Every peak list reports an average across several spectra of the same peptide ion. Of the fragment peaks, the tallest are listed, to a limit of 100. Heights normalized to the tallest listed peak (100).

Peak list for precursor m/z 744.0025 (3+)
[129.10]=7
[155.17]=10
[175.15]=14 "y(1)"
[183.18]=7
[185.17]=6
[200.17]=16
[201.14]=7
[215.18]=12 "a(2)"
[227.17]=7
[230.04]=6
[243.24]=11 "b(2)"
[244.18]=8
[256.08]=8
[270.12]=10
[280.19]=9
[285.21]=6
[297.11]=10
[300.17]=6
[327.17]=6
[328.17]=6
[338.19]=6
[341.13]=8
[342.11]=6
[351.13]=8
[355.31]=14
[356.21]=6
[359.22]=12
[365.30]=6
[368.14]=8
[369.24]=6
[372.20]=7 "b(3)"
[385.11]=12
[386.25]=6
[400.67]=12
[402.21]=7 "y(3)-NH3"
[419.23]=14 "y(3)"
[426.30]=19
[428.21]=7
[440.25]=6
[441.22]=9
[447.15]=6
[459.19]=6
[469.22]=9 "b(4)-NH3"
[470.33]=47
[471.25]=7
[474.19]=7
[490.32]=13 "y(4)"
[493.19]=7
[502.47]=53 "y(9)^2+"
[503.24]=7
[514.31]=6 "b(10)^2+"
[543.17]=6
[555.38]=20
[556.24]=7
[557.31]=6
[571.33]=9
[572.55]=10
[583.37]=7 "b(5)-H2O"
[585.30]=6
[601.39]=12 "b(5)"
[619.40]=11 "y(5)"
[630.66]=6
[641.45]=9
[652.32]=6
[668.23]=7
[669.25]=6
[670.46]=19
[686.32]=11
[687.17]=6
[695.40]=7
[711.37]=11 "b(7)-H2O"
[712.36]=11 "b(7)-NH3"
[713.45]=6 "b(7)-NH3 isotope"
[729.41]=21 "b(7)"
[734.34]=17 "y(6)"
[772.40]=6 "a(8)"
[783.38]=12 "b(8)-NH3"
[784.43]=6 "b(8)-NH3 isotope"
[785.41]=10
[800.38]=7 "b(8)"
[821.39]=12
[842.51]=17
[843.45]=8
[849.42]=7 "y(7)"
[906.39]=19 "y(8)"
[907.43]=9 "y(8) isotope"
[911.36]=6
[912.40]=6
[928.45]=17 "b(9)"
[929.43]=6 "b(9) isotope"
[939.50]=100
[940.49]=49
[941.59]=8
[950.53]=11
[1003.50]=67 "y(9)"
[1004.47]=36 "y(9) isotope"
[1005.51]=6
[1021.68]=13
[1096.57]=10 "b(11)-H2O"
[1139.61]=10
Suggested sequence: LEENDGAAQVSLPGDDEAPM[+15.9949]R
Probability correct: 0.99
Monoisotopic mass: 2228.9856 Da | Matched intensity: 37% | Order not shown by the fragments: L1-E2, N4-D5, G6-A7, S11-L12, P19-M20

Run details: The sample analysed here came from Zea mays. These are HCD spectra. Fragments were measured at unit resolution, so match them within 0.5 m/z.